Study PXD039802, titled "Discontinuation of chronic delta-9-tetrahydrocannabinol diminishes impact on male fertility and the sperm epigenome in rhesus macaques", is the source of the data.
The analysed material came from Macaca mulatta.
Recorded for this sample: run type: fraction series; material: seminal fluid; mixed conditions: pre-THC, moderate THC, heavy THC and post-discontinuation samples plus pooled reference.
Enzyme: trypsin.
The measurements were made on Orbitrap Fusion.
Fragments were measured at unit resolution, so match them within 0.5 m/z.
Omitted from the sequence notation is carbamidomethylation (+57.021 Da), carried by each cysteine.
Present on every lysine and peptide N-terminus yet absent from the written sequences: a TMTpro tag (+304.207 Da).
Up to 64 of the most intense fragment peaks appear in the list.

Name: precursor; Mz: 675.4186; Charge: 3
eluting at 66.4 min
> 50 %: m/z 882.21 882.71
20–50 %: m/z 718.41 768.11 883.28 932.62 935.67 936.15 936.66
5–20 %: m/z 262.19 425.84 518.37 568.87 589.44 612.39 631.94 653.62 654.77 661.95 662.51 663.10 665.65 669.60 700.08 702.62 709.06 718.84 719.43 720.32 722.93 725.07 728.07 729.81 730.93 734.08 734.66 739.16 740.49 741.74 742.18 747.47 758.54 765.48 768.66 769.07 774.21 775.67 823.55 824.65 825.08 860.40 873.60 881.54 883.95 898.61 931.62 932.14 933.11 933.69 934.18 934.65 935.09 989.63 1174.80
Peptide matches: {"KIGQTSVLVIDSR": "confident, 99%"}
Mods: only the fixed ones
Chemical formula: C77[13C]14H160N20[15N]4O26
Monoisotopic mass: 2023.2287 Da
Explained intensity: 31%
Protein's organism: Macaca mulatta
Observed mass: 2023.234 Da
Assigned peaks: 262.19: y2, 589.44: y5, 702.62: y6, 989.63: y9, 1174.80: y11, 425.84: b2++, 518.37: b4++, 568.87: b5++, 612.39: b6++, 661.95: b7++, 718.41: b8++, 768.11: b9++, 824.65: b10++, 882.21: b11++, 669.60: precursor-H2O+++